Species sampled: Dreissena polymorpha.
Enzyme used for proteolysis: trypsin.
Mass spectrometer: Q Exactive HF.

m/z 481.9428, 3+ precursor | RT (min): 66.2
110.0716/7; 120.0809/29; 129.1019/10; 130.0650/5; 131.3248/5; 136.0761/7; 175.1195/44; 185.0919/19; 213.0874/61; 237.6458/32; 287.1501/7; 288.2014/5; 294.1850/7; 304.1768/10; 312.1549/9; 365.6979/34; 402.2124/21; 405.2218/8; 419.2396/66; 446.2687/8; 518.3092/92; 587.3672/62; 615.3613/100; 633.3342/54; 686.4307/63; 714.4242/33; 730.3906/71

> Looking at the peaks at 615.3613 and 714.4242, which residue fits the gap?
Observed 99.0629, residue mass 99.0684, matched to valine (V).

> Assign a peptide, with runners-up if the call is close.
FRTPLVPDVPFR (99%)

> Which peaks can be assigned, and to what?
175.1195 -> y1, 419.2396 -> y3, 518.3092 -> y4, 633.3342 -> y5, 730.3906 -> y6, 365.6979 -> y6^2, 304.1768 -> b2, 405.2218 -> b3, 615.3613 -> b5, 714.4242 -> b6, 402.2124 -> y3-NH3, 287.1501 -> b2-NH3, 587.3672 -> a5, 686.4307 -> a6, 185.0919 -> internal PD-CO, 213.0874 -> internal PD, 312.1549 -> internal VPD, 120.0809 -> imm F

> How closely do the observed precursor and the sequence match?
Calculated m/z 481.9417 implies an error of +2.2 ppm.